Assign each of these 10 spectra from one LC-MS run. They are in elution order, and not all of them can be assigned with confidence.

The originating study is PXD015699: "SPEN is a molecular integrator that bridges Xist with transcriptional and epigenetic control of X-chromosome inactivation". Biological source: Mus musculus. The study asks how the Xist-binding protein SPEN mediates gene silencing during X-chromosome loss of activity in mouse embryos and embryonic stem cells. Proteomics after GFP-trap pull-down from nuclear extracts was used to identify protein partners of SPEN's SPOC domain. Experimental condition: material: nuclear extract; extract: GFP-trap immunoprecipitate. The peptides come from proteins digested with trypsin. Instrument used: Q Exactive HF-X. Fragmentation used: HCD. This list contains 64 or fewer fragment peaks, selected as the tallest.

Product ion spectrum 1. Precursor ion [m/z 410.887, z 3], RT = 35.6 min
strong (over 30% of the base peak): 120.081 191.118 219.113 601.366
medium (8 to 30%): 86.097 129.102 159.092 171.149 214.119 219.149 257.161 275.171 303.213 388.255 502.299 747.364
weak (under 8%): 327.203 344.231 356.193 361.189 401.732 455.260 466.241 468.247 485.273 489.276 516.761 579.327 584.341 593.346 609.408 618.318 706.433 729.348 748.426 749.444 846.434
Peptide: VVWVEEADKR
Probability: 90%
Source protein: Putative ATP-dependent RNA helicase Pl10 (D1Pas1, P16381) | Observed mass: 1229.639 Da
Annotated peaks: y2 +KR 303.213; y4 +AD 489.276; y5 +E 618.318; y6 +E 747.364; y7 +V 846.434; y8^2 +W 516.761; y6-H2O 729.348; a2 171.149; imm. W 159.092

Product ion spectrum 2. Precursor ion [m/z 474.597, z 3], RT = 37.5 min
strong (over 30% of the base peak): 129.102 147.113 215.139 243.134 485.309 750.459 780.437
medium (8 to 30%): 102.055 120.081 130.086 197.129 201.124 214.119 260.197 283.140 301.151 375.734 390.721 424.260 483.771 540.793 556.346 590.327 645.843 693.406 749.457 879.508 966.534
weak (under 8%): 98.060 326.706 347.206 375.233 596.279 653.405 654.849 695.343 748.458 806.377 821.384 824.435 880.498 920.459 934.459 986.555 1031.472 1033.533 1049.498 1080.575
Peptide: LEVNSVSHAPQLK
Probability: 99%
Source protein: Exonuclease 1 (Exo1, Q9QZ11) | Observed mass: 1420.769 Da
Annotated peaks: y1 +K 147.113; y2 +L 260.197; y4 +PQ 485.309; y5 +A 556.346; y6 +H 693.406; y6^2 347.206; y7 +S 780.437; y7^2 390.721; y8 +V 879.508; y9 +S 966.534; y9^2 483.771; y10 +N 1080.575; y10^2 540.793; y11^2 +V 590.327; y12^2 +E 654.849; b2 +LE 243.134; y1-H2O 129.102; y1-NH3 130.086; y12-H2O^2 645.843; a2 215.139; int. VN 214.119; int. VNS-H2O 283.140; int. VNS 301.151; imm. E 102.055

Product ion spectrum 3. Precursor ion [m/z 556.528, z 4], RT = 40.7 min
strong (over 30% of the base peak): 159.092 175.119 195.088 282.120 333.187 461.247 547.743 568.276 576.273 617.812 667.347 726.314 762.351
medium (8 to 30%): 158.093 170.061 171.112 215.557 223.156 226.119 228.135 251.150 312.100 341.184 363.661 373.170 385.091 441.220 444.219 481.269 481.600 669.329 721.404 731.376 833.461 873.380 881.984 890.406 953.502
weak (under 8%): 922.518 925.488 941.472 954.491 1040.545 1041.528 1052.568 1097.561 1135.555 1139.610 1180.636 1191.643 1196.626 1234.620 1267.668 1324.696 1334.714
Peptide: HGSPSTPDRTVVVQWDQGTR
Probability: 99%
Source protein: E3 ubiquitin-protein ligase MIB2 (Mib2, Q8R516) | Observed mass: 2222.083 Da
Annotated peaks: y1 +R 175.119; y3 +GT 333.187; y4 +Q 461.247; y5 +D 576.273; y6 +W 762.351; y7 +Q 890.406; b2 +HG 195.088; b3 +S 282.120; b11 1135.555; b11^2 568.276; b12 +V 1234.620; b12^2 617.812; b13^2 +V 667.347; b14^2 +Q 731.376; y1-NH3 158.093; y4-NH3 444.219; y6-NH3^2 373.170; y7-NH3 873.380; int. VQ 228.135; imm. W 159.092

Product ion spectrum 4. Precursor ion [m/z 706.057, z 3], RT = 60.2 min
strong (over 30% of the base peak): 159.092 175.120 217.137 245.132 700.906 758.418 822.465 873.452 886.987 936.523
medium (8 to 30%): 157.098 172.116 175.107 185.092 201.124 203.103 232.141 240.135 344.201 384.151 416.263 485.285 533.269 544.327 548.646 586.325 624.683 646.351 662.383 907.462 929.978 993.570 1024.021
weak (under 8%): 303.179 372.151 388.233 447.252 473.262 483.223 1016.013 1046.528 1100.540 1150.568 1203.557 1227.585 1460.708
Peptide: MLVEKDASLERPIQFALR
Probability: 90%
Source protein: Periphilin-1 C-terminal domain-containing protein (Pphln1-ps1, Q9CZ70) | Observed mass: 2115.149 Da
Annotated peaks: y1 +R 175.120; y12^2 700.906; y13^2 +D 758.418; y14^2 +K 822.465; y15^2 +E 886.987; y16^2 +V 936.523; y16^3 624.683; y17^3 +L 662.383; b2 +ML 245.132; b3 +V 344.201; a2 217.137; int. SL 201.124

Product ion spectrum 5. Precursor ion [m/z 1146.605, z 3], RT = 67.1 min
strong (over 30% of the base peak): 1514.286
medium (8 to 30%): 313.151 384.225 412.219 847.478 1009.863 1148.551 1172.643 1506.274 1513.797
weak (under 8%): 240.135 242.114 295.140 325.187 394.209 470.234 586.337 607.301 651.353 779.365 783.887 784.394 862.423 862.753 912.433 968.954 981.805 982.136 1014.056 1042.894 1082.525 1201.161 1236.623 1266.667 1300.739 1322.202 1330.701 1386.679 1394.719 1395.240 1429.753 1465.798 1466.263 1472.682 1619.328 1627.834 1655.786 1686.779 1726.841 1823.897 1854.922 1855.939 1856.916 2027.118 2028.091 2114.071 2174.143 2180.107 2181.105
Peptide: SPQVPAAQQMLNFPEKNKEKPIDLQNFGLR
Probability: 60%
Observed mass: 3436.793 Da
Annotated peaks: y7 847.478; y10 +PID 1172.643; y11 +K 1300.739; y26^2 1513.797; b3 +SPQ 313.151; b4 +V 412.219; b3-H2O 295.140; b4-H2O 394.209; a4 384.225; int. PAA 240.135; int. PQV 325.187

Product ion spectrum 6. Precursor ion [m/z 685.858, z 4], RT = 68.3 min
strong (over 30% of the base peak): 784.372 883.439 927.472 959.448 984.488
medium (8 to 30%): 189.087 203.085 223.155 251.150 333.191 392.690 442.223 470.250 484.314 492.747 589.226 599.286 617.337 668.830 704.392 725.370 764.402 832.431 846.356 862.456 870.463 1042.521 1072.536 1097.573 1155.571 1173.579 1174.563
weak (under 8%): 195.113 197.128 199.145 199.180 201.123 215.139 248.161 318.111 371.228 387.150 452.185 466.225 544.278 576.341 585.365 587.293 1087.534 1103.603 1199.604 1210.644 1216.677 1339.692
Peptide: STLDVADRTELADHLIQSAGAASAVTK
Probability: 90%
Source protein: Interferon-inducible protein AIM2 (Aim2, Q91VJ1) | Observed mass: 2739.403 Da
Annotated peaks: y2 +TK 248.161; y6 576.341; y8 +GA 704.392; y10 +SA 862.456; y12 +IQ 1103.603; y13 +L 1216.677; b2 +ST 189.087; b6 587.293; y4-NH3^2 201.123
Another precursor seems to contribute: AMDDGVKELLTVGQEHWK (3+, m/z 686.01): b2 203.085; b3 318.111; y2 333.191; y3 470.250; b6 589.226; y6 784.372; y7 883.439; b9 959.448; y8 984.488; b10 1072.536; y9 1097.573; b11 1173.579; y11 1339.692

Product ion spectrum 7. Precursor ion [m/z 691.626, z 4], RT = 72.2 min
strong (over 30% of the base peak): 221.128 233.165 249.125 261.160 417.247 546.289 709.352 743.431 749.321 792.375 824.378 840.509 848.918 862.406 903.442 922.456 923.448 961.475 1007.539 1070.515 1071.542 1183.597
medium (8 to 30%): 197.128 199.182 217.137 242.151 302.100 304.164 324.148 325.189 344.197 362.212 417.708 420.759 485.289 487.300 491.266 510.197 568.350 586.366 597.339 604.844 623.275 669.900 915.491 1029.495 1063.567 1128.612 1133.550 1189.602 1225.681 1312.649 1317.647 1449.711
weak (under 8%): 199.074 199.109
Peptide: FLTFLQDGEVQFLQEKPAQQLRK
Probability: 90%
Observed mass: 2762.475 Da
Annotated peaks: y7 840.509; y7^2 420.759; y10 +QEK 1225.681; y11^2 +L 669.900; y12^2 +F 743.431; y17^2 1007.539; b2 +FL 261.160; b3 +T 362.212; b8 922.456; y10-NH3^2 604.844; b3-H2O 344.197; b4-H2O 491.266; b10-NH3 1133.550; a2 233.165; int. DGE 302.100
Another precursor seems to contribute: AYRDADGLVIDQHEIFVDYELER (4+, m/z 692.34): y2 304.164; y3 417.247; y4 546.289; y5 709.352; b7 749.321; y6 824.378; b8 862.406; y7 923.448; b9 961.475; y8 1070.515; y9 1183.597; y10 1312.649; b12 1317.647; y11 1449.711

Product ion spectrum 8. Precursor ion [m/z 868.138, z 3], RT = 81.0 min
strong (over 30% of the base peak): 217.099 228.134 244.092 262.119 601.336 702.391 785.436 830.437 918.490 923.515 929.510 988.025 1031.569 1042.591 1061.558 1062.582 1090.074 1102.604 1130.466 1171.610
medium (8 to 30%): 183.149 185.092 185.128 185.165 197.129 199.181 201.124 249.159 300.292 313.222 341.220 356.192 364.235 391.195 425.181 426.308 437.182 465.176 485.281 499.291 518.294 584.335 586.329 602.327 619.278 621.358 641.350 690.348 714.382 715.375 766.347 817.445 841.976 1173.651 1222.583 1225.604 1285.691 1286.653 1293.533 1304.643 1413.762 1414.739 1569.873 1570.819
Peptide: GLGILSLKQQEMMAALTDAIQDKK
Probability: 90%
Source protein: Stalled ribosome sensor GCN1 (Gcn1, E9PVA8) | Observed mass: 2601.392 Da
Annotated peaks: y4 518.294; y7 +DAI 817.445; y8 +T 918.490; y9 +L 1031.569; y10 +A 1102.604; y11 +A 1173.651; b3 +GLG 228.134; b4 +I 341.220; b11^2 584.335; b13^2 +MM 715.375; y12-H2O 1286.653; b12-NH3^2 641.350; a4 313.222

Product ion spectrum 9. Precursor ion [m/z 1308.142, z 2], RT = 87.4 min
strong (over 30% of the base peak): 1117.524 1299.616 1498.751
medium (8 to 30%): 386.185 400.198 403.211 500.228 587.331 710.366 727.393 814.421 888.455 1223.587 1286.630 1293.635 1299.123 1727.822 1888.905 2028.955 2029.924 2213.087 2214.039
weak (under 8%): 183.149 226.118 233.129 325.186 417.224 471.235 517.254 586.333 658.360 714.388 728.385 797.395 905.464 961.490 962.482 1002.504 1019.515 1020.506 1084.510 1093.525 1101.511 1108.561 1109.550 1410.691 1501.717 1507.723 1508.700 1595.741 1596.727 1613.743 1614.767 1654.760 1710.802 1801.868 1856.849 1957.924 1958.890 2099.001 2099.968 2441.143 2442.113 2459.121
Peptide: GLPYRATENDIYNFFSPLNPMR
Probability: 99%
Source protein: Heterogeneous nuclear ribonucleoprotein H2 (Hnrnph2, P70333) | Observed mass: 2614.269 Da
Annotated peaks: y3 +PMR 403.211; y4 +N 517.254; y6 +PL 727.393; y7 +S 814.421; y8 +F 961.490; y9 +F 1108.561; y12 +IYN 1498.751; y14 +ND 1727.822; y15 +E 1856.849; y16 +T 1957.924; y17 +A 2028.955; b5 587.331; b6 +A 658.360; b8 +TE 888.455; b9 +N 1002.504; b10 +D 1117.524; b13 +IYN 1507.723; b14 +F 1654.760; b15 +F 1801.868; b16 +S 1888.905; b18 +PL 2099.001; b19 +N 2213.087; b21 +PM 2441.143; y3-NH3 386.185; y4-NH3 500.228; y6-NH3 710.366; y7-NH3 797.395; y13-H2O 1595.741; y13-NH3 1596.727; y14-NH3 1710.802; y18-NH3^2 1084.510; p-H2O^2 1299.123; p-NH3^2 1299.616; int. PLN 325.186; int. PYR 417.224

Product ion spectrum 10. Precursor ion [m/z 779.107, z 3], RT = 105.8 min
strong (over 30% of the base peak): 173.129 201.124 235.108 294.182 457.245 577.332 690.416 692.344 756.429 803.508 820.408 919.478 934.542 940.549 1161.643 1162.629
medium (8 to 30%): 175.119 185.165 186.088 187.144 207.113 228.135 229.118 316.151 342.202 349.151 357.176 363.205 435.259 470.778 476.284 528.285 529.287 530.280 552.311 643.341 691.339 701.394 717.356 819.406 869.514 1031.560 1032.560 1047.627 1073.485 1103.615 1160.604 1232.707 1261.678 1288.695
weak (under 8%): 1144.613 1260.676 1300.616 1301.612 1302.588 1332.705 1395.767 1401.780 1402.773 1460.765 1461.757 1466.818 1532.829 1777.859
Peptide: ATNKDLLLAYANLMLLTLSTR
Probability: 99%
Source protein: E3 SUMO-protein ligase RanBP2 (Ranbp2, Q9ERU9) | Observed mass: 2334.299 Da
Annotated peaks: y1 +R 175.119; y4 +LST 476.284; y5 +T 577.332; y6 +L 690.416; y7 +L 803.508; y8 +M 934.542; y9 +L 1047.627; y11 +AN 1232.707; y12 +Y 1395.767; y13 +A 1466.818; b6 643.341; b7 +L 756.429; b8 +L 869.514; b8^2 435.259; b9 +A 940.549; b9^2 470.778; b10 +Y 1103.615; b10^2 552.311; b12 +AN 1288.695; b13 +L 1401.780; b13^2 701.394; b14 +M 1532.829; int. AN 186.088; int. AY-CO 207.113; int. NL 228.135; int. DL 229.118; int. AY 235.108; int. DLL 342.202; int. YAN 349.151; b13 13C 1402.773
Another precursor seems to contribute: TVDLQDAEEAVELVQYAYFK (3+, m/z 777.72): b2 201.124; y2 294.182; b3 316.151; y3 457.245; y4 528.285; y6 819.406; y8 1031.560; y9 1160.604